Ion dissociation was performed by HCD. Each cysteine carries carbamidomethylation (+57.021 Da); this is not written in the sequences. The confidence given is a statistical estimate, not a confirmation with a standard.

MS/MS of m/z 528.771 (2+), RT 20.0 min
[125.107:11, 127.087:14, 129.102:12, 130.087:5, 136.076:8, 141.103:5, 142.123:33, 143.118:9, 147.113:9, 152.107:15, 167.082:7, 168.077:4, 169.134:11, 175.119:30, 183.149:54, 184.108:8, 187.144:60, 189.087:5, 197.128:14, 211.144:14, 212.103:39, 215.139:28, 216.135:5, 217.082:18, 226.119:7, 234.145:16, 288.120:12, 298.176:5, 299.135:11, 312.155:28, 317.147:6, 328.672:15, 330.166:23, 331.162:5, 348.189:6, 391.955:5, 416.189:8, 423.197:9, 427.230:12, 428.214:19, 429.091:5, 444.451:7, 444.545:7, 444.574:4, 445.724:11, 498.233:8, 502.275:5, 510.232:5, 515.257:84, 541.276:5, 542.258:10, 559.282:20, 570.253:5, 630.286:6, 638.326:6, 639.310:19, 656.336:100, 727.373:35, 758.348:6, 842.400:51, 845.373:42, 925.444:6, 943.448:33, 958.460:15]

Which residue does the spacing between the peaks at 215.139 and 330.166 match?
Here the gap is 115.027, a match for aspartate (D) with its residue mass of 115.027.

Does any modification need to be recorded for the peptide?
Modifications to report: none.

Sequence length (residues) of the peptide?
Its length is 10 residues.

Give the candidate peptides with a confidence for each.
LTDAPNPNSK
ID confidence: 0.99
Other candidates: none close

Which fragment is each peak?
129.102 = y1-18 | 130.087 = y1-17 | 147.113 = y1 | 184.108 = int PN-28 | 187.144 = a2 | 189.087 = int TD-28 | 197.128 = b2-18 | 212.103 = int PN | 215.139 = b2 | 216.135 = y2-18 | 217.082 = int TD | 234.145 = y2 | 288.120 = int TDA | 299.135 = int PNS | 312.155 = b3-18 | 328.672 = y6^2 | 330.166 = b3 | 331.162 = y3-17 | 348.189 = y3 | 423.197 = int PNPN | 427.230 = y4-18 | 428.214 = y4-17 | 510.232 = int PNPNS | 541.276 = y5-18 | 542.258 = y5-17 | 559.282 = y5 | 638.326 = y6-18 | 639.310 = y6-17 | 656.336 = y6 | 727.373 = y7 | 842.400 = y8 | 925.444 = y9-18 | 943.448 = y9

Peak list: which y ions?
y1, y2, y3, y5, y6, y7, y8 and y9.

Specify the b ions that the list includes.
b2 and b3.

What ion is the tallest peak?
You are looking at y6 at m/z 656.336, which corresponds to the last 6 residues (PNPNSK), charge 1+.